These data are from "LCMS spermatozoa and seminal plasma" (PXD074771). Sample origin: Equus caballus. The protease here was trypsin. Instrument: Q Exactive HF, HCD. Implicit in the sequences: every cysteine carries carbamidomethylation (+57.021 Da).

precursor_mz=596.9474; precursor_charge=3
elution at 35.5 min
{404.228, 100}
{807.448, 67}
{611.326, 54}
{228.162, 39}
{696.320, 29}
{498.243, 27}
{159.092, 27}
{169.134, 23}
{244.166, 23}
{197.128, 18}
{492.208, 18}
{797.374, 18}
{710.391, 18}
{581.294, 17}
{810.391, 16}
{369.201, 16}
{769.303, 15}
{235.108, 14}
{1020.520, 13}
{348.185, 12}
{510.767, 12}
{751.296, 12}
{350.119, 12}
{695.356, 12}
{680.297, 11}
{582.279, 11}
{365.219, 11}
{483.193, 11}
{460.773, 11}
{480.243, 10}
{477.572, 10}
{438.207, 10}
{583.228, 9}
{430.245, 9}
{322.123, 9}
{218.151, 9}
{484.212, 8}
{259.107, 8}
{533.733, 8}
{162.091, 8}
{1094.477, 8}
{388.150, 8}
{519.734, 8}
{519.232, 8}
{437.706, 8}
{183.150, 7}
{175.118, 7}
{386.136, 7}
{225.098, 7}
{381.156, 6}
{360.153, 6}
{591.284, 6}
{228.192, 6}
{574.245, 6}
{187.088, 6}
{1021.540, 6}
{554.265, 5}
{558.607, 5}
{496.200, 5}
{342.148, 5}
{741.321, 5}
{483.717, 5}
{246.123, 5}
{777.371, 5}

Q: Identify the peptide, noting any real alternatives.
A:
1. DGWHSWPIDHQWPK	99%

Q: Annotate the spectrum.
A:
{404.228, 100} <?>
{807.448, 67} <?>
{611.326, 54} <?>
{228.162, 39} <?>
{696.320, 29} <?>
{498.243, 27} <?>
{159.092, 27} <imm W>
{169.134, 23} <?>
{244.166, 23} <y2>
{197.128, 18} <?>
{492.208, 18} <?>
{797.374, 18} <?>
{710.391, 18} <?>
{581.294, 17} <?>
{810.391, 16} <y6>
{369.201, 16} <?>
{769.303, 15} <b6>
{235.108, 14} <?>
{1020.520, 13} <y8>
{348.185, 12} <y5^2+>
{510.767, 12} <y8^2+>
{751.296, 12} <b6-H2O>
{350.119, 12} <?>
{695.356, 12} <y5>
{680.297, 11} <b11^2+>
{582.279, 11} <?>
{365.219, 11} <?>
{483.193, 11} <?>
{460.773, 11} <?>
{480.243, 10} <?>
{477.572, 10} <y11^3+>
{438.207, 10} <?>
{583.228, 9} <b5>
{430.245, 9} <y3>
{322.123, 9} <?>
{218.151, 9} <?>
{484.212, 8} <?>
{259.107, 8} <?>
{533.733, 8} <?>
{162.091, 8} <?>
{1094.477, 8} <b9>
{388.150, 8} <?>
{519.734, 8} <?>
{519.232, 8} <?>
{437.706, 8} <?>
{183.150, 7} <?>
{175.118, 7} <?>
{386.136, 7} <?>
{225.098, 7} <?>
{381.156, 6} <?>
{360.153, 6} <?>
{591.284, 6} <?>
{228.192, 6} <?>
{574.245, 6} <?>
{187.088, 6} <?>
{1021.540, 6} <?>
{554.265, 5} <?>
{558.607, 5} <y13^3+>
{496.200, 5} <b4>
{342.148, 5} <?>
{741.321, 5} <?>
{483.717, 5} <?>
{246.123, 5} <?>
{777.371, 5} <PIDHQW internal>